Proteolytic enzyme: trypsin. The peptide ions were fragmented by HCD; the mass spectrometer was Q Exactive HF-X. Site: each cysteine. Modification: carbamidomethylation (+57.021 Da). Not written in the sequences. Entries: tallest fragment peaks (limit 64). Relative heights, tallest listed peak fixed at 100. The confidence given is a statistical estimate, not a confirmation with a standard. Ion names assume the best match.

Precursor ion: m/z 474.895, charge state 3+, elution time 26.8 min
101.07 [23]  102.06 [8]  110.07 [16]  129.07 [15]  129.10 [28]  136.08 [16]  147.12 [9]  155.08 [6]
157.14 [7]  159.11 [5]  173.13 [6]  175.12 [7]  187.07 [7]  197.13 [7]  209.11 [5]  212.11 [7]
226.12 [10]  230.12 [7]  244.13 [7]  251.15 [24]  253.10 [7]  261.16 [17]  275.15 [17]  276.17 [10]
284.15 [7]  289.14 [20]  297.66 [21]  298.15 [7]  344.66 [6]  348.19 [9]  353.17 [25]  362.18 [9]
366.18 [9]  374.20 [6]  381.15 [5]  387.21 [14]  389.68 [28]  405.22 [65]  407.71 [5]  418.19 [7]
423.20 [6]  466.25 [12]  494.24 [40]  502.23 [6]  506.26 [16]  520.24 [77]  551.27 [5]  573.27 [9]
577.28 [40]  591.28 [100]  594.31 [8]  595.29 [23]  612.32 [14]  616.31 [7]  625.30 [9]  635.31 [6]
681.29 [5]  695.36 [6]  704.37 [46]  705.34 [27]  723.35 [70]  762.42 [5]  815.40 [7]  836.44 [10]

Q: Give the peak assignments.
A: 102.06 = immonium E, 110.07 = immonium H, 136.08 = immonium Y, 175.12 = y1, 276.17 = y2, 387.21 = y3-H2O, 405.22 = y3, 506.26 = y4, 573.27 = y9-H2O 2+, 625.30 = b6, 635.31 = y5

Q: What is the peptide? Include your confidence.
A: STAHVEYETETR, 0.99

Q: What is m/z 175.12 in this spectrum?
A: For m/z 175.12, the assignment is y1: the last residue (R), charge 1+.

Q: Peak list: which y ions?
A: y1, y2, y3, y4 and y5.